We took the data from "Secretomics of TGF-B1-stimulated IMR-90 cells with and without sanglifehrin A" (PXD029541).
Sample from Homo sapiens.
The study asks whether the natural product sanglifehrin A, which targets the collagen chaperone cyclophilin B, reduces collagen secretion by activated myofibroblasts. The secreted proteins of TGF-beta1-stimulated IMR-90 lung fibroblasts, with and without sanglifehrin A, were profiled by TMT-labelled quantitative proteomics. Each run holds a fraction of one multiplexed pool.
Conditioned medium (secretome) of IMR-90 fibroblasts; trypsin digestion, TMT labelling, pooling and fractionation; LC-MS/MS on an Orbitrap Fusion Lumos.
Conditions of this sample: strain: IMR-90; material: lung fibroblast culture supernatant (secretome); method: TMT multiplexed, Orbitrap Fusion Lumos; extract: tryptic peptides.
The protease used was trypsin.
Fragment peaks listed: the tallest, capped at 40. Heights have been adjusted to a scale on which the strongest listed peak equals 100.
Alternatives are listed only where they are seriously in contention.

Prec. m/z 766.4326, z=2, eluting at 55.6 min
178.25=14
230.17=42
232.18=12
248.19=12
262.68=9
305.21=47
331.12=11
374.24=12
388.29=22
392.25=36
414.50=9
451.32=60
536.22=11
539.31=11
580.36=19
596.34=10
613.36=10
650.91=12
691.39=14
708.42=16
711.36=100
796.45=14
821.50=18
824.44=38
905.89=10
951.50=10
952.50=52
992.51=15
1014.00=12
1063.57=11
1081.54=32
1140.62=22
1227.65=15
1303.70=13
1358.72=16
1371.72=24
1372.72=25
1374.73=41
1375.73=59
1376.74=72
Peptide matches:
  [TMTpro]-SFGDLQEK[TMTpro] [99%]
PTMs: a TMTpro tag on the N-terminus and a TMTpro tag on K8; Molecular formula: C56[13C]14H112N12[15N]4O21; Calculated mass: 1530.8539 Da; Error: -2.1 ppm; Explained intensity: 50%; Protein match: Collagen alpha-3(VI) chain (COL6A3, P12111); Organism: Homo sapiens; Neutral mass: 1530.851 Da; Residues whose order the peaks leave open: none
Annotated peaks:
178.25=14 [?]
230.17=42 [?]
232.18=12 [?]
248.19=12 [?]
262.68=9 [?]
305.21=47 [tag ion]
331.12=11 [?]
374.24=12 [?]
388.29=22 [?]
392.25=36 [b1]
414.50=9 [?]
451.32=60 [y1]
536.22=11 [?]
539.31=11 [b2]
580.36=19 [y2]
596.34=10 [b3]
613.36=10 [?]
650.91=12 [?]
691.39=14 [y3-17]
708.42=16 [y3]
711.36=100 [b4]
796.45=14 [a5]
821.50=18 [y4]
824.44=38 [b5]
905.89=10 [?]
951.50=10 [?]
952.50=52 [b6]
992.51=15 [?]
1014.00=12 [?]
1063.57=11 [?]
1081.54=32 [b7]
1140.62=22 [y7]
1227.65=15 [?]
1303.70=13 [?]
1358.72=16 [?]
1371.72=24 [?]
1372.72=25 [?]
1374.73=41 [?]
1375.73=59 [?]
1376.74=72 [?]